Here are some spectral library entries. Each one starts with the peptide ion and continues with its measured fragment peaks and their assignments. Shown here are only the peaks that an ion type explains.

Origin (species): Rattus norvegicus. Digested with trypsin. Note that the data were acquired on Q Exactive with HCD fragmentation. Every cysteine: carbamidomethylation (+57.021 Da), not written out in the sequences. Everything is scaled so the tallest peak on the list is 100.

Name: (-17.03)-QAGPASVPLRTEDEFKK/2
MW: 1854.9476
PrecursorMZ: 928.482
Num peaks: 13
147.113 93 y(1)
212.103 71 a(3)
275.206 59 y(2)
337.153 38 b(4)
408.187 90 b(5)
422.277 48 y(3)
477.209 100 b(6)-H2O
551.313 47 y(4)
1190.598 30 b(12)
1262.666 76 y(10)
1305.623 78 b(13)
1434.661 69 b(14)
1581.739 77 b(15)
Estimated probability: 0.99